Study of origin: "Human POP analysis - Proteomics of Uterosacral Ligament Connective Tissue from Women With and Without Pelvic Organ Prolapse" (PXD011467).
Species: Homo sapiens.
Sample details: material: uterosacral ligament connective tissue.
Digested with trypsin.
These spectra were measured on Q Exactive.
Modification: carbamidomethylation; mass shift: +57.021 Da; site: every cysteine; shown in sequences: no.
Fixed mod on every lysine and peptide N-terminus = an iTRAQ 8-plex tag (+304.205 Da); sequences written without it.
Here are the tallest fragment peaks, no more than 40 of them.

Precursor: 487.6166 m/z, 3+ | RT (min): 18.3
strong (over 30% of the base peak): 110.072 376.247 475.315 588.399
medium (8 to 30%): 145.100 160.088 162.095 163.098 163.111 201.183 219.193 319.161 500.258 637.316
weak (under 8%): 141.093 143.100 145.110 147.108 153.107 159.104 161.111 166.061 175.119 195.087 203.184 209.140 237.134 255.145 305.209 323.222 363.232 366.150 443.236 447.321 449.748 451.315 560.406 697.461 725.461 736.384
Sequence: AVLHVHGGGGPR (prob. 0.99)
PTMs: only the fixed ones
Chemical formula: C57[13C]7H105N22[15N]O16
Theoretical neutral mass: 1459.8315 Da
Error: -2.4 ppm
Share of listed intensity explained: 65%
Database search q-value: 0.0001
Source protein: Basement membrane-specific heparan sulfate proteoglycan core protein (HSPG2, P98160)
Species: Homo sapiens
Neutral mass: 1459.828 Da
Annotated peaks: 175.119: y1 | 443.236: y5 | 500.258: y6 | 637.316: y7 | 319.161: y7²⁺ | 736.384: y8 | 376.247: b1 | 475.315: b2 | 588.399: b3 | 725.461: b4 | 363.232: b4²⁺ | 255.145: y2-NH3 | 447.321: a2 | 560.406: a3 | 697.461: a4 | 195.087: int HG | 209.140: int HV-CO | 237.134: int HV | 110.072: Imm-H